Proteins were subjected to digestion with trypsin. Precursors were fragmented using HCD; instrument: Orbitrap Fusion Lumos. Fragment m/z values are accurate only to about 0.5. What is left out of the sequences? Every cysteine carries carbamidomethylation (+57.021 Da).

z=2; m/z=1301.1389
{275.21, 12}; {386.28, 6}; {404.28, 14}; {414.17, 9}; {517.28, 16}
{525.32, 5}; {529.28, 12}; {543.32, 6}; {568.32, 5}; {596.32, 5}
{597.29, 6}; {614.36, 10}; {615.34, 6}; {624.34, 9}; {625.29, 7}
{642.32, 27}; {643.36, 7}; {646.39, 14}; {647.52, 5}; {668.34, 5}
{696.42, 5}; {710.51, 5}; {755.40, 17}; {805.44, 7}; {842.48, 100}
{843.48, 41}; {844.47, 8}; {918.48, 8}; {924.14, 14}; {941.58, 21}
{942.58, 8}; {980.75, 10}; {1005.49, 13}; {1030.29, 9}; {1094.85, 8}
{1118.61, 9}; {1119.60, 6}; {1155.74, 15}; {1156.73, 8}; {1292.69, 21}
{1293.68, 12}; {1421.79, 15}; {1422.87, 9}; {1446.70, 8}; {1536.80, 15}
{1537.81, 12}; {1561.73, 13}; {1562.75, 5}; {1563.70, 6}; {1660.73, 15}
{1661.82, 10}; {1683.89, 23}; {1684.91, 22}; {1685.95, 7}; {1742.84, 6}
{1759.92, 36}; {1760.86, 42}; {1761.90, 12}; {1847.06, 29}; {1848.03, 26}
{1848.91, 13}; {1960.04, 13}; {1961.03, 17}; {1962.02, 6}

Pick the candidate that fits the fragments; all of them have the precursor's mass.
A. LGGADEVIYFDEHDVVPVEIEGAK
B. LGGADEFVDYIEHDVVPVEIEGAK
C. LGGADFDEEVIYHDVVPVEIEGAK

Option A.

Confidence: confident
Labelled peaks: y8 (842.48), b16 iso1 (1760.86), y8 iso1 (843.48), b16 (1759.92), y16 (1847.06), b7 (642.32), y16 iso1 (1848.03), y15 (1683.89), y15 iso1 (1684.91), y9 (941.58), y12 (1292.69), b8 (755.40), y17 iso1 (1961.03), y5 (517.28), b15 (1660.73), y14 (1536.80), y13 (1421.79), y11 (1155.74), y4 (404.28), y6 (646.39), y16++ (924.14), y17 (1960.04), b14 (1561.73), y12 iso1 (1293.68), y3 (275.21), y14 iso1 (1537.81), y17++ (980.75), b15 iso1 (1661.82), a7 (614.36), y18++ (1030.29), b7-H2O (624.34), b5 (414.17), y13 iso1 (1422.87), y11 iso1 (1156.73), y19++ (1094.85), b9 (918.48), b13 (1446.70), y9 iso1 (942.58), b7 iso1 (643.36), b6 (543.32), b16-NH3 (1742.84), b14 iso1 (1562.75), b6-H2O (525.32), y6 iso1 (647.52)